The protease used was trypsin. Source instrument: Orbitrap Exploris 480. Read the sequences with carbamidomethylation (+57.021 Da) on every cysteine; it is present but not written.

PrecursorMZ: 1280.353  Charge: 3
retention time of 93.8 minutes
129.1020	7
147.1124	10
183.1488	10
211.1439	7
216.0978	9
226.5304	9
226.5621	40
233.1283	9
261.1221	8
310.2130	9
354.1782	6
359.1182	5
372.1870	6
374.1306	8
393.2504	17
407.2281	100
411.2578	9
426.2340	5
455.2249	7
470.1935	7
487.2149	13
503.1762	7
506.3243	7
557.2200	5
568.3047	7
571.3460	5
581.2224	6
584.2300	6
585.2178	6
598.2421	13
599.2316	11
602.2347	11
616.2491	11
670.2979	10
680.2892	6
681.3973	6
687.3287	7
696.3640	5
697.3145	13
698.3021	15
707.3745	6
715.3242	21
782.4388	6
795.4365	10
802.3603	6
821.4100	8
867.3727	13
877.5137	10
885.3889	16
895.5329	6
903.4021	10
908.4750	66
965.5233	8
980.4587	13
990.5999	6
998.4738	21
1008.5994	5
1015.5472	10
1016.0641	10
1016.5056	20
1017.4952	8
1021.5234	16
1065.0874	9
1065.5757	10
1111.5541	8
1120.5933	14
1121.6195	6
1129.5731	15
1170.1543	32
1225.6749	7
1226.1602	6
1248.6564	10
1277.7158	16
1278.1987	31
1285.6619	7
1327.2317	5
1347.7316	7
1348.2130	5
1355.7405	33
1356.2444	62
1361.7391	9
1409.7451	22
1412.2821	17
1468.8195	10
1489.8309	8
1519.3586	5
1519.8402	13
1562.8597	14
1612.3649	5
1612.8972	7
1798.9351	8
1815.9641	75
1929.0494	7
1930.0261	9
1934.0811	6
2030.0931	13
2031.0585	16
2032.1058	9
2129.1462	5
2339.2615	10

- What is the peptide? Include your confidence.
  #1 LGSNDEVSTLIGVSQPIVTIPNDKLQVISNSNVPYK (confident)

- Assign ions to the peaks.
  129.1020 y1-H2O, 147.1124 y1, 183.1488 PI-CO internal, 211.1439 PI internal, 216.0978 SQ internal, 233.1283 PY-CO internal, 261.1221 PY internal, 310.2130 PIV internal, 354.1782 b4-H2O, 359.1182 NDE internal, 372.1870 b4, 374.1306 GSND internal, 407.2281 y3, 411.2578 PIVT internal, 426.2340 SQPI internal, 455.2249 PNDK internal, 470.1935 b5-NH3, 487.2149 b5, 568.3047 PNDKL internal, 598.2421 b6-H2O, 599.2316 b6-NH3, 616.2491 b6, 687.3287 a7, 696.3640 PNDKLQ internal, 697.3145 b7-H2O, 698.3021 b7-NH3, 707.3745 y6, 715.3242 b7, 802.3603 b8, 821.4100 y7, 885.3889 b9-H2O, 903.4021 b9, 908.4750 y16++, 998.4738 b10-H2O, 1015.5472 y18++, 1016.5056 b10, 1021.5234 y9, 1065.0874 y19++, 1111.5541 b11-H2O, 1120.5933 y10, 1121.6195 y20++, 1129.5731 b11, 1170.1543 y21++, 1225.6749 y22-NH3++, 1248.6564 y11, 1277.7158 y23++, 1285.6619 b13, 1327.2317 y24++, 1355.7405 y25++, 1356.2444 y25++ M+1, 1361.7391 y12, 1409.7451 b27++, 1412.2821 y26++, 1468.8195 y27++, 1489.8309 y13, 1519.3586 y28++, 1562.8597 y29++, 1798.9351 y16-NH3, 1815.9641 y16, 1929.0494 y17, 2030.0931 y18, 2129.1462 y19, 2339.2615 y21

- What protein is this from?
  Uncharacterized protein (Ferpe_1912, H9UEL8), residues 761 to 796.

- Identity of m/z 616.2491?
  Assignment for m/z 616.2491: b6, i.e. the first 6 residues (LGSNDE), charge 1+.

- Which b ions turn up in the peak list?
  b4, b5, b6, b7, b8, b9, b10, b11, b13 and b27.

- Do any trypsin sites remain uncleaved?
  Uncut after K24; total 1.